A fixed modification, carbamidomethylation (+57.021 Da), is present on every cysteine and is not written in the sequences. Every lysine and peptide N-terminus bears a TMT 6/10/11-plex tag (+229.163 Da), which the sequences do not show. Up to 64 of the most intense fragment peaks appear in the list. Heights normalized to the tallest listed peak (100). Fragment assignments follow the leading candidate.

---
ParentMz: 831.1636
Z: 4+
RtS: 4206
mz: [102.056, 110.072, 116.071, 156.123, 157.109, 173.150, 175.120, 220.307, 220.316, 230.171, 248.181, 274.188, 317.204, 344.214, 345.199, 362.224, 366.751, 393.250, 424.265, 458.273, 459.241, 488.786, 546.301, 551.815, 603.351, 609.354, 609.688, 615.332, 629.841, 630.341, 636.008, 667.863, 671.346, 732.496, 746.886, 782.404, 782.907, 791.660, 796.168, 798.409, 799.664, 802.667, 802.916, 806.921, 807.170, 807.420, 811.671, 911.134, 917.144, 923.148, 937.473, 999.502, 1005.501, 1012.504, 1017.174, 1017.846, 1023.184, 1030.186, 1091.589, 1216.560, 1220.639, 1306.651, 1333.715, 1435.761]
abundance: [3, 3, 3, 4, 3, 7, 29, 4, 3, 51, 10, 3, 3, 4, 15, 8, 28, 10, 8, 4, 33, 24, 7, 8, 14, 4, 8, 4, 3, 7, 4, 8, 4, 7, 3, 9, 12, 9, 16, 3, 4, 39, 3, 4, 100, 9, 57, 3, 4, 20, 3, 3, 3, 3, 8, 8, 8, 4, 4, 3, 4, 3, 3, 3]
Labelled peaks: 175.120 y1 +R; 274.188 y2 +V; 732.496 y4 +TK; 366.751 y4²⁺; 424.265 y5²⁺ +D; 488.786 y6²⁺ +E; 1091.589 y7 +D; 546.301 y7²⁺; 1220.639 y8 +E; 1333.715 y9 +I; 344.214 b1 +N; 459.241 b2 +D; 615.332 b4 +GV; 157.109 y1-H2O; 629.841 b8-NH3²⁺; 102.056 Imm-E; 230.171 whole tag
Candidate: NDGVKESSES[+79.9663]TNTTIEDEDTKVR
Reliability: 0.20
Next best: NDGVKES[+79.9663]SESTNTTIEDEDTKVR, 0.20; NDGVKESS[+79.9663]ESTNTTIEDEDTKVR, 0.15; NDGVKESSEST[+79.9663]NTTIEDEDTKVR, 0.15; other, 0.30
Positional isomers that this scan does not fully resolve.

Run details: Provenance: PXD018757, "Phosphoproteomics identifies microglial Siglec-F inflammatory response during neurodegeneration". Origin (species): Mus musculus. Conditions of this sample: method: TMT labelled, phosphopeptide enrichment, LC-MS/MS. The protease here was trypsin. Peptide fragmentation: HCD.